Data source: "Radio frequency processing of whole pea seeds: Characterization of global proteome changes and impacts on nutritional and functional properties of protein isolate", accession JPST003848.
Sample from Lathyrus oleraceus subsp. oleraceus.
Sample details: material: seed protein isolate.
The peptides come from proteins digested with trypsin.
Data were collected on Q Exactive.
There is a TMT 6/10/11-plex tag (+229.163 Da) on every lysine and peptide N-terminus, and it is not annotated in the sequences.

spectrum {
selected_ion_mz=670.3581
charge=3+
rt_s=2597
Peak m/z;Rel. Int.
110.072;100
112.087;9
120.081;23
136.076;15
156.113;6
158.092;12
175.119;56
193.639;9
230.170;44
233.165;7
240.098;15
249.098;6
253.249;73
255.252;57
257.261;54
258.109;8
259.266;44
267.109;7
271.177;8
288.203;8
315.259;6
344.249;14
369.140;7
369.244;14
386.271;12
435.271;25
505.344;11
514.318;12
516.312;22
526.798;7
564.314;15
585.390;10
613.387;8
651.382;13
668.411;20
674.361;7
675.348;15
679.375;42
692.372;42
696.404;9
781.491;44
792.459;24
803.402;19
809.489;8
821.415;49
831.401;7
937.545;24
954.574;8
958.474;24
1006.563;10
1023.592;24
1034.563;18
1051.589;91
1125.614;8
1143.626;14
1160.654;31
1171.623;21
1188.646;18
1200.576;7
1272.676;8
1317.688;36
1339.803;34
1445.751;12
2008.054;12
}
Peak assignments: 110.072 immonium H; 112.087 immonium R-NH3; 120.081 immonium F; 136.076 immonium Y; 158.092 y1-NH3; 175.119 y1; 193.639 b1++; 230.170 tag ion; 240.098 int EQ-H2O; 249.098 int HE-H2O; 258.109 int EQ; 267.109 int HE; 271.177 y2-NH3; 288.203 y2; 386.271 b1; 435.271 y3; 505.344 a2; 516.312 b2-NH3; 564.314 y4; 668.411 a3; 674.361 y5-H2O; 675.348 y5-NH3; 679.375 b3-NH3; 692.372 y5; 696.404 b3; 781.491 a4; 792.459 b4-NH3; 803.402 y6-H2O; 809.489 b4; 821.415 y6; 937.545 b6; 958.474 y7; 1023.592 a7; 1034.563 b7-NH3; 1051.589 b7; 1160.654 a8; 1171.623 b8-NH3; 1188.646 b8; 1200.576 y10; 1317.688 b9; 1445.751 b10
Interpretation: RFYLAGNHEQEFLR
Estimated confidence: 99%
Modified residues: only the fixed ones; Precursor error: +2.1 ppm; Share of listed intensity explained: 70%; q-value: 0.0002; Observed mass: 2008.052 Da